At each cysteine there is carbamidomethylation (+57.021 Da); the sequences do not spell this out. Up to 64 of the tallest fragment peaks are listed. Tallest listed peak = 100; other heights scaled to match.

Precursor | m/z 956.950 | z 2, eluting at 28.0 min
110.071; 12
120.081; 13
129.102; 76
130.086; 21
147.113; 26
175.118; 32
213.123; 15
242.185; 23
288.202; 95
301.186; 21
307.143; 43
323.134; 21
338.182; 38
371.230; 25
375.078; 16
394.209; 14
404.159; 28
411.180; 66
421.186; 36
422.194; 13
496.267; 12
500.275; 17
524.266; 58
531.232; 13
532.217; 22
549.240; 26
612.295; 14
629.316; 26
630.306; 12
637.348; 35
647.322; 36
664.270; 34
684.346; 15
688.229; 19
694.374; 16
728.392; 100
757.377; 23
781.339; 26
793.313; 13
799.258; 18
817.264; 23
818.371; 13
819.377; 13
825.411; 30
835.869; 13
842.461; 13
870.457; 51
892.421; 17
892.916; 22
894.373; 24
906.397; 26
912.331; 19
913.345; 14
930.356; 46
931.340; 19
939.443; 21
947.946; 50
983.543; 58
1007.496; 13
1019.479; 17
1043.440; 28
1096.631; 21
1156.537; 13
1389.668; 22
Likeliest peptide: KLEEEQIILEDQNCK and an aluminium ion in place of three protons (+23.958 Da), position not fixed by the fragments - 90%
Protein: Myosin-9 (MYH9, P35579)
Position in protein: 975-989
Organism: Homo sapiens
Precursor neutral mass: 1911.885 Da
Peak labels: 129.102 -> y1-H2O | 130.086 -> y1-NH3 | 147.113 -> y1 | 242.185 -> b2 | 307.143 -> y2 | 371.230 -> b3 | 404.159 -> y3-NH3 | 421.186 -> y3 | 500.275 -> b4 | 531.232 -> y4-H2O | 532.217 -> y4-NH3 | 549.240 -> y4 | 612.295 -> b5-NH3 | 629.316 -> b5 | 664.270 -> y5 | 757.377 -> b6 | 799.258 -> y6-H2O | 817.264 -> y6 | 842.461 -> a7 | 870.457 -> b7 | 892.916 -> y14 2+ | 912.331 -> y7-H2O | 913.345 -> y7-NH3 | 930.356 -> y7 | 947.946 -> parent-H2O 2+ | 983.543 -> b8 | 1043.440 -> y8 | 1096.631 -> b9 | 1156.537 -> y9

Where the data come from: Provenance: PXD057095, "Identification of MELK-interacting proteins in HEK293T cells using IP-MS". The sample analysed here came from Homo sapiens. Recorded for this sample: strain: HEK293T; material: cell lysate; extract: anti-FLAG immunoprecipitate, 3×FLAG peptide eluate; time: 48 h after transfection. The proteins were cleaved with trypsin. Measured on Q Exactive HF (HCD).